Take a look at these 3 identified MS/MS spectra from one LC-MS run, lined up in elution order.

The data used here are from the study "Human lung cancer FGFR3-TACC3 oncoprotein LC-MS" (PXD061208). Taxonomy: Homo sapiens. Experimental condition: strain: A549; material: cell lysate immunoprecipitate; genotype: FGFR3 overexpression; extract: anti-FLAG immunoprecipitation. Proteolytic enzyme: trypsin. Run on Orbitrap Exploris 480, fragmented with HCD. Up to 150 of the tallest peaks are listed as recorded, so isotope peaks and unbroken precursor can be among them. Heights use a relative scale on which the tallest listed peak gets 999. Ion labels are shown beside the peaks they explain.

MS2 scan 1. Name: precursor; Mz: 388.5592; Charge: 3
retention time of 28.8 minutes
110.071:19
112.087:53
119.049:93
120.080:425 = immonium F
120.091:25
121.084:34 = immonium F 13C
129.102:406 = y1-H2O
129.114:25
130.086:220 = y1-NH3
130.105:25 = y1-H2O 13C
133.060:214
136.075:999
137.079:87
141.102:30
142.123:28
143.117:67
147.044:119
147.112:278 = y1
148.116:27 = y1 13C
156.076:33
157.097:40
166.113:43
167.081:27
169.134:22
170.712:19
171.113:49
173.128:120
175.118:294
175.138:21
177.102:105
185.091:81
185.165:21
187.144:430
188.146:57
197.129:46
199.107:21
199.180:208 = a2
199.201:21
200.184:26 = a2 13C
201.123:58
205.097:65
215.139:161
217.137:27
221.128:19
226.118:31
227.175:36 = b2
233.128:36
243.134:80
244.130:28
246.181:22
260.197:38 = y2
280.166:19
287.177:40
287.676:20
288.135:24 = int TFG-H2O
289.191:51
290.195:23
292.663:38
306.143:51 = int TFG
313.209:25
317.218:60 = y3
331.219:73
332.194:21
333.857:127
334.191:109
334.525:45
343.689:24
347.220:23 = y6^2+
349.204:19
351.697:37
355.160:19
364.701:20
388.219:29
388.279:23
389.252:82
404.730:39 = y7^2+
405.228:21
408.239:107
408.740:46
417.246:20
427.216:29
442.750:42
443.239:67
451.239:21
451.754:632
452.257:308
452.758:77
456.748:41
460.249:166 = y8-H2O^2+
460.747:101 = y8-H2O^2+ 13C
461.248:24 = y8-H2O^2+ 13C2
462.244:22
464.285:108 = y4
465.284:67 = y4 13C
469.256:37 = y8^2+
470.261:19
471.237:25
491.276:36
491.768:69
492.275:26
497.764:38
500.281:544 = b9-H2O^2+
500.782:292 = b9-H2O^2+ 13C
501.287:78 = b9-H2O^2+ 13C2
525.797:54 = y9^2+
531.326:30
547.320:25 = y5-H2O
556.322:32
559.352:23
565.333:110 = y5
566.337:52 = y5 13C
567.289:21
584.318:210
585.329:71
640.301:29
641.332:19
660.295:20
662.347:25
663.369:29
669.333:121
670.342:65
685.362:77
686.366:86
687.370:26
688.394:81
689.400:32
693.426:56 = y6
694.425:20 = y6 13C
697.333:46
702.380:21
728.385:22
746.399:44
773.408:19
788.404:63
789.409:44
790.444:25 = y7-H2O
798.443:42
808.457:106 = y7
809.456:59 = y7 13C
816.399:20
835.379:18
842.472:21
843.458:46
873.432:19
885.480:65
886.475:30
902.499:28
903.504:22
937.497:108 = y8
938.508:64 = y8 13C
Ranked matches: {"IIEDKTFGLK": "99%"}
Modifications: none
Backbone bonds with an ion: 9 of 9
Precursor neutral mass: 1162.656 Da
Order not shown by the fragments: none

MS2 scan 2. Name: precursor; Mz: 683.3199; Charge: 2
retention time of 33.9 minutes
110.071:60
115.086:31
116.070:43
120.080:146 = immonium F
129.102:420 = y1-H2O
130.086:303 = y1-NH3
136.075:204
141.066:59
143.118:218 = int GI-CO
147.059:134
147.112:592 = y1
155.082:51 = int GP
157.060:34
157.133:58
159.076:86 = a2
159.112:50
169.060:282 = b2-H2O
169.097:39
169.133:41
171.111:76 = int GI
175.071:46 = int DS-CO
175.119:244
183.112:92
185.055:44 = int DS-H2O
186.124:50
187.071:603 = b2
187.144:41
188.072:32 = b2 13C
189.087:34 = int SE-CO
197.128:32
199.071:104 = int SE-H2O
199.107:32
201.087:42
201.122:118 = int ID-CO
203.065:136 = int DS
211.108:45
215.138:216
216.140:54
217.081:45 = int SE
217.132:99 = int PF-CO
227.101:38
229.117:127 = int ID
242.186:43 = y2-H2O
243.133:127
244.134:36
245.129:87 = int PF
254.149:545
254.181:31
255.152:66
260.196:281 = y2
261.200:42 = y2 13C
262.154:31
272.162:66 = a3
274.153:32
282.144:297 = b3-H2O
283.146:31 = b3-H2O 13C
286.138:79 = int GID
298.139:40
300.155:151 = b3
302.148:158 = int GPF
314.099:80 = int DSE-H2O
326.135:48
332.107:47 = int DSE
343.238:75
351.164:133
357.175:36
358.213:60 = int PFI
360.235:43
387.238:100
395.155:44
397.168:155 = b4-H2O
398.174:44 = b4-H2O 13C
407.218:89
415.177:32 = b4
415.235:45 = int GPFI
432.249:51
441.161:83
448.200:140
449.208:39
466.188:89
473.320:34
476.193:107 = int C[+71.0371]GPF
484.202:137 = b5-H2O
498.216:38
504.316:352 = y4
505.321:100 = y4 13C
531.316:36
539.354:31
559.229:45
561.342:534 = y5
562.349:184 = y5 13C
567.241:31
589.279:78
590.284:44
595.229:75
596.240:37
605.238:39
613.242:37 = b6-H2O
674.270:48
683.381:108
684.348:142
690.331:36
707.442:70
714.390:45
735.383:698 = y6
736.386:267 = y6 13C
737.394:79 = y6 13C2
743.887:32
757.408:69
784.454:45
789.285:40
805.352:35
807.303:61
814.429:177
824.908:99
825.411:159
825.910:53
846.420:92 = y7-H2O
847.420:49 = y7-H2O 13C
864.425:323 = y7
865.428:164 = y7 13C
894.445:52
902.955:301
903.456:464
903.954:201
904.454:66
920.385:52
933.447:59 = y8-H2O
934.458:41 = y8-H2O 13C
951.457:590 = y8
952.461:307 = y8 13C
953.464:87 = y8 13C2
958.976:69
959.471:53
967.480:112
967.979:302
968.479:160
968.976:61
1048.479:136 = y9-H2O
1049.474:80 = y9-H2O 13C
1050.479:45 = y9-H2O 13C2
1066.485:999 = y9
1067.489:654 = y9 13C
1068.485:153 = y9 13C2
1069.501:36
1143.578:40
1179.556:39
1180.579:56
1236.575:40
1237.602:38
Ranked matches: {"EGIDSEC[+71.0371]GPFIK": "90%"}
Precursor neutral mass: 1364.625 Da

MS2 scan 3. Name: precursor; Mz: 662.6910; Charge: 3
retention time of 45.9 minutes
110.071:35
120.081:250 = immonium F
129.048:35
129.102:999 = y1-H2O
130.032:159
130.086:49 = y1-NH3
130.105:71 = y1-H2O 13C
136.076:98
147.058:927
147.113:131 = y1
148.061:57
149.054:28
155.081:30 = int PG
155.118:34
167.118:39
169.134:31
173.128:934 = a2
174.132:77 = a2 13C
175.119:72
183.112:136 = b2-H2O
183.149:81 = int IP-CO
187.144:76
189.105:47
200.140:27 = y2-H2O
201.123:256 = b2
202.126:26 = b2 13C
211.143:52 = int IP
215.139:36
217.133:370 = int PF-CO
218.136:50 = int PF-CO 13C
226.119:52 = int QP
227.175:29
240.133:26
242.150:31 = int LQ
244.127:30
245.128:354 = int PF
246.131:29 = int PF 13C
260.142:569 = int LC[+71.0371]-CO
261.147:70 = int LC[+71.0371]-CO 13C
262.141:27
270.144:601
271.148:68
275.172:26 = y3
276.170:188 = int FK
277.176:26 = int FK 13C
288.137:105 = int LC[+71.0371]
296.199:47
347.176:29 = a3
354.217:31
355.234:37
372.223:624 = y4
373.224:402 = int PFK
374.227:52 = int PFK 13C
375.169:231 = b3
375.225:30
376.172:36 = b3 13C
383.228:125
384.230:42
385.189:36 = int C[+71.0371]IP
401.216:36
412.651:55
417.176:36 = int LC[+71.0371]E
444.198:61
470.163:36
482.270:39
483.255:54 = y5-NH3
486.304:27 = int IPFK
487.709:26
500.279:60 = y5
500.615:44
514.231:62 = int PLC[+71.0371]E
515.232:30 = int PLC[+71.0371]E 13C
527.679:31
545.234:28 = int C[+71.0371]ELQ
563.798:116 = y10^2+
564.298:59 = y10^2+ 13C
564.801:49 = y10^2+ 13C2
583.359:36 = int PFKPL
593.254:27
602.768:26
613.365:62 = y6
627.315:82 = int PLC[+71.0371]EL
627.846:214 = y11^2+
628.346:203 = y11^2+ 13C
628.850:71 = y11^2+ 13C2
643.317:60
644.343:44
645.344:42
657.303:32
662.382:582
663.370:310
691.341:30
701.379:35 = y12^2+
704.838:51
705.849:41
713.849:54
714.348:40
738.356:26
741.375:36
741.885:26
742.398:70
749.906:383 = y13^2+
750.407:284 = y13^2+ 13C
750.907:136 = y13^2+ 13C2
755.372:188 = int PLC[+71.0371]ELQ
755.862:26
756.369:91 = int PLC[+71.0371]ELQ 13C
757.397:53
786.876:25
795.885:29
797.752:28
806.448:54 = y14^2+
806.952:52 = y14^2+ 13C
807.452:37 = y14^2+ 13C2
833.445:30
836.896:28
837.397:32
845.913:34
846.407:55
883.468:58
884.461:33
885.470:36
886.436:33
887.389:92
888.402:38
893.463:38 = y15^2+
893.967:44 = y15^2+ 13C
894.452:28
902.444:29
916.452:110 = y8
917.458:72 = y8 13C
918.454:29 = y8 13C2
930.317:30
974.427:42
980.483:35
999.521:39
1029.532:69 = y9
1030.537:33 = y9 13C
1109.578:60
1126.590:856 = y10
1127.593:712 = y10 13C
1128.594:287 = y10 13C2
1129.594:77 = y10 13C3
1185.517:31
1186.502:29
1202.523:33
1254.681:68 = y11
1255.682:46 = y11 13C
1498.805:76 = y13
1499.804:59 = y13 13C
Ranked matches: {"SLC[+71.0371]IPFKPLC[+71.0371]ELQPGAK": "90%"}
Precursor neutral mass: 1985.051 Da